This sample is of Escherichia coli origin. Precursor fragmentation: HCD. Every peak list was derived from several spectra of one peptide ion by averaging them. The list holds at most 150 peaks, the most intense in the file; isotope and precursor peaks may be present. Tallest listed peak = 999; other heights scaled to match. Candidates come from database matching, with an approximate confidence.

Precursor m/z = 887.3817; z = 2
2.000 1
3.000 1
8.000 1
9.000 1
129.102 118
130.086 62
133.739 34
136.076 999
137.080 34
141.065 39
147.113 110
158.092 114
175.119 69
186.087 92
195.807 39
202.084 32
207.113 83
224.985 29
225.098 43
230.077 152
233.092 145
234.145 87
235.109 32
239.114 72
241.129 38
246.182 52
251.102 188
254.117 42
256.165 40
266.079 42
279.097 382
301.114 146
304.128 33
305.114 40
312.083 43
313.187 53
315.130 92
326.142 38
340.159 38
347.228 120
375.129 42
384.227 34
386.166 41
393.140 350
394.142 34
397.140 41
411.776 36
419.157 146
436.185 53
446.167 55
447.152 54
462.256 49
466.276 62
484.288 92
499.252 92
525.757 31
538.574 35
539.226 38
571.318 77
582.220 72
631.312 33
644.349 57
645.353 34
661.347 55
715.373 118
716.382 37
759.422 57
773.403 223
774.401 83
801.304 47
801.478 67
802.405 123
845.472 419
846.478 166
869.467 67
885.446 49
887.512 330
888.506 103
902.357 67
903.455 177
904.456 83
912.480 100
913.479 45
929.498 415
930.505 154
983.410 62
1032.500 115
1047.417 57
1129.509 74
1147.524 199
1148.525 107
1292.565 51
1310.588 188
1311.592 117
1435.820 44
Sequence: YDNAYDETSGSSHTVK (high)
Modified residues: none
Intensity explained: 54%
Bond coverage: 13 of 15
Ion assignments: imm Y at 136.076 | b2 at 279.097 | b3 at 393.140 | y11 at 1147.524 | a2 at 251.102 | y12 at 1310.588 | y9 at 903.455 | internal DN at 230.077 | internal DNA at 301.114 | y8 at 802.405 | y3 at 347.228 | y7 at 715.373 | y1-H2O at 129.102 | y12 iso1 at 1311.592 | y10 at 1032.500 | internal NA-CO at 158.092 | y1 at 147.113 | y11 iso1 at 1148.525 | internal NA at 186.087 | y4 at 484.288 | internal AY-CO at 207.113 | y9 iso1 at 904.456 | y5 at 571.318 | y11-H2O at 1129.509 | internal HT at 239.114 | y1-NH3 at 130.086 | y4-H2O at 466.276 | b4-H2O at 446.167 | b4-NH3 at 447.152 | y2 at 246.182 | y12-H2O at 1292.565 | y9-H2O at 885.446 | internal SH at 225.098 | b3-H2O at 375.129 | internal SHT at 326.142 | y7 iso1 at 716.382 | b3 iso1 at 394.142 | imm Y iso1 at 137.080 | internal DN-CO at 202.084 | internal AY at 235.109